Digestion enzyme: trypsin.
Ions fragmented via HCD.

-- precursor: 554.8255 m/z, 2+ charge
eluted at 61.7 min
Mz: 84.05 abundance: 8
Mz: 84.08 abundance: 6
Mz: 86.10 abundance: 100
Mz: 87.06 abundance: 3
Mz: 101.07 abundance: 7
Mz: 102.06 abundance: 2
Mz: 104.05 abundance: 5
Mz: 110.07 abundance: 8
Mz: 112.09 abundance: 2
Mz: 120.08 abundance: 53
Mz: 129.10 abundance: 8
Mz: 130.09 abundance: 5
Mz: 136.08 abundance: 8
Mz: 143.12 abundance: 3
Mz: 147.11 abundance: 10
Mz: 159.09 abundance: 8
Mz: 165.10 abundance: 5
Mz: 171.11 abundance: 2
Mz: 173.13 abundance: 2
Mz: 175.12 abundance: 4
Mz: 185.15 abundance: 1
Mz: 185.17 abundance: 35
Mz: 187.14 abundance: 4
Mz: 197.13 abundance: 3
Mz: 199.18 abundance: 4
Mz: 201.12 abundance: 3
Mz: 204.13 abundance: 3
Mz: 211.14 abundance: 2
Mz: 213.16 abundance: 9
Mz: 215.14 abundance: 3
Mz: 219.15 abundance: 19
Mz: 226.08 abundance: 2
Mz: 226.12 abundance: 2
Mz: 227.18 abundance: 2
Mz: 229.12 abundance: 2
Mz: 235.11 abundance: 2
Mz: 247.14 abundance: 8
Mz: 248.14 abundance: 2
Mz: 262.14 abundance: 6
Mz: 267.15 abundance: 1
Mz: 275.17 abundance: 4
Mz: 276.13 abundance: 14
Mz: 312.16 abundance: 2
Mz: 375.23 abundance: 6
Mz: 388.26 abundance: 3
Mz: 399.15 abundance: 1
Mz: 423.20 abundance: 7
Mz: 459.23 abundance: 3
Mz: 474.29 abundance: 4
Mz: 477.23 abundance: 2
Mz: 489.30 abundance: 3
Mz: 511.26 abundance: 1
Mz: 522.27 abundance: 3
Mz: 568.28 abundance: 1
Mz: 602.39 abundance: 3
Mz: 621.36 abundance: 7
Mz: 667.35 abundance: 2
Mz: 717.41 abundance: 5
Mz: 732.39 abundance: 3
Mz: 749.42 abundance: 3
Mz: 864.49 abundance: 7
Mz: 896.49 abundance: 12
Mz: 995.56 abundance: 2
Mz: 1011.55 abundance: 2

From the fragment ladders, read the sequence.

The precursor at m/z 554.8255 with charge 2+ has a neutral mass of 1107.636 Da.

y fragments, read from the C-terminus, starting with one water and one proton (19.018):
y1 147.11: +128.09 = K
y2 262.14: +115.03 = D
y3 375.23: +113.09 = L/I
y4 474.29: +99.06 = V
y5 621.36: +147.07 = F
y6 749.42: +128.06 = Q
y7 896.49: +147.07 = F
y8 995.56: +99.07 = V
From the last y ion to the whole peptide (MH+): 113.08 = L/I

Spectrum assigned to IVFQFVLDK (calc. 1107.633 Da). The ladders do not distinguish L from I.

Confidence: very high, 99%
Fragment assignments: immonium L/I 86.10 | immonium F 120.08 | a2 185.17 | internal VF-CO 219.15 | internal FQ 276.13 | y7 896.49 | y1 147.11 | b2 213.16 | internal VF 247.14 | y1-H2O 129.10 | immonium Q-NH3 84.05 | internal FQF 423.20 | y5 621.36 | immonium Q 101.07 | immonium K-NH3 84.08 | y3 375.23 | y2 262.14 | y1-NH3 130.09 | y4 474.29 | internal LD-CO 201.12 | y6 749.42 | internal VFQF 522.27 | y6-NH3 732.39 | y8 995.56 | internal LD 229.12 | internal FQ-CO 248.14